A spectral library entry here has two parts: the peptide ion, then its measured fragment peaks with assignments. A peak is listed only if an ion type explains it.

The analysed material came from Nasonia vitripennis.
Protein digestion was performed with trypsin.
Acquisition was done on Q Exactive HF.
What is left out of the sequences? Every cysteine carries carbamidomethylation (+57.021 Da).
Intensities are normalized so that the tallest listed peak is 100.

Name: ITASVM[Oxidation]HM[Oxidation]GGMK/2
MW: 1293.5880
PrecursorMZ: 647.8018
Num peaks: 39
129.102 37 y1-H2O
130.086 13 y1-NH3
145.097 7 int TA-CO
147.113 39 y1
173.091 20 int TA
187.144 100 a2
197.128 70 b2-H2O
215.139 66 b2
242.113 13 int TAS-H2O
260.123 6 int TAS
268.165 41 b3-H2O
335.176 4 y3
355.196 20 b4-H2O
373.205 11 b4
392.195 20 y4
412.165 6 y7++
454.264 5 b5-H2O
473.216 27 y9-CH4SO++
475.230 10 y5-CH4SO
505.215 28 y9++
508.735 45 y10-CH4SO++
531.731 10 y10-H2O++
539.231 23 y5
540.734 41 y10++
559.260 49 y11-CH4SO++
582.248 10 y11-H2O++
591.257 43 y11++
612.292 21 y6-CH4SO
615.800 81 precursor-CH4SO++
638.797 12 precursor-H2O++
676.290 35 y6
759.327 47 y7-CH4SO
823.322 38 y7
922.393 14 y8
945.423 43 y9-CH4SO
1009.429 28 y9
1016.462 60 y10-CH4SO
1080.462 41 y10
1117.514 15 y11-CH4SO
Match confidence: 98%

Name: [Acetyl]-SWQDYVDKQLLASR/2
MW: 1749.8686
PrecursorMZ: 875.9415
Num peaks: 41
136.075 15 Y immonium
158.092 3 y1-NH3
159.091 99 W immonium
175.119 24 y1
199.180 7 int LL-CO
227.175 3 int LL
244.092 22 int QD
245.124 6 y2-NH3
262.150 25 y2
298.118 73 b2-H2O
315.143 44 int WQ
333.190 40 y3
407.157 5 int QDY
408.261 4 y7++
426.175 8 b3-H2O
430.170 52 int WQD
444.186 18 b3
446.271 38 y4
541.202 15 b4-H2O
559.213 61 b4
559.355 34 y5
596.838 32 y10++
654.348 12 y11++
687.413 41 y6
709.372 10 y12-H2O++
709.867 17 y12-NH3++
718.379 25 y12++
722.271 21 b5
802.906 8 y13-NH3++
811.419 31 y13++
815.508 74 y7
821.347 3 b6
866.931 16 precursor-H2O++
867.433 33 precursor-NH3++
930.535 100 y8
1029.603 75 y9
1289.675 9 y11-H2O
1290.668 9 y11-NH3
1305.619 8 b10
1307.689 94 y11
1435.750 23 y12
Match confidence: 99%

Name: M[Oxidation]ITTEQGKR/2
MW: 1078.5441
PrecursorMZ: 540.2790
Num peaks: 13
84.081 22 K-NH3 immonium
175.119 27 y1
233.132 100 a2
261.126 23 b2
298.176 5 b3-CH4SO
360.236 7 y3
362.172 7 b3
410.219 6 y7++
488.294 7 y4
617.336 8 y5
718.381 32 y6
819.433 88 y7
932.515 5 y8
Match confidence: 99%